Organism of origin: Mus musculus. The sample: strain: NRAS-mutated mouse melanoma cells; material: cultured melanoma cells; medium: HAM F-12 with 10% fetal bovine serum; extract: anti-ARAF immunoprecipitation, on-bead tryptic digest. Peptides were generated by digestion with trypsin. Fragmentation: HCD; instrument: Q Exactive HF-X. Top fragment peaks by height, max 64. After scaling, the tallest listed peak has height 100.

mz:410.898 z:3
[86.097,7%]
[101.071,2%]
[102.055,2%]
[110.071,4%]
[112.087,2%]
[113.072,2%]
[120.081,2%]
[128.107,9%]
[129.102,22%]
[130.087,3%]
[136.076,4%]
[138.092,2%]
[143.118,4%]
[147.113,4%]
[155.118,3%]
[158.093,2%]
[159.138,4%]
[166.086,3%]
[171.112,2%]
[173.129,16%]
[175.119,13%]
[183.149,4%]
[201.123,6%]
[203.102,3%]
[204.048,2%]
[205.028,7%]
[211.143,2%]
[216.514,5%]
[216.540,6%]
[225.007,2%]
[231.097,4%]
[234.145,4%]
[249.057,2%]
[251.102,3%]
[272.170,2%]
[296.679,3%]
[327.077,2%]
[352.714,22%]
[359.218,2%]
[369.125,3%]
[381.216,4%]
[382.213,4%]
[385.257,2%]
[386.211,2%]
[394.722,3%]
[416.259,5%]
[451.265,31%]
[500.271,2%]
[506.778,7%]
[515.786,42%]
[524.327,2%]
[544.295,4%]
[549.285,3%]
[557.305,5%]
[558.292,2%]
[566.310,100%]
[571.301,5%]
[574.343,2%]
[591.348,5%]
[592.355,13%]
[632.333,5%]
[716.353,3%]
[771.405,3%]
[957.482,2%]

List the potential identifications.
VTELRSELQR [99%]

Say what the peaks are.
y1 at 175.119, y3 at 416.259, y5 at 632.333, y6++ at 394.722, y7++ at 451.265, y8++ at 515.786, y9++ at 566.310, b2 at 201.123, y1-NH3 at 158.093, y6-NH3 at 771.405, y6-NH3++ at 386.211, y8-H2O++ at 506.778, y9-H2O++ at 557.305, a2 at 173.129, internal-TE-CO at 203.102, internal-TE at 231.097, imm(L/I) at 86.097, imm(Q) at 101.071, imm(E) at 102.055, imm(R-NH3) at 112.087

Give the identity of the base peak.
At m/z 566.310 the ion is y9++, which denotes the last 9 residues (TELRSELQR), charge 2+.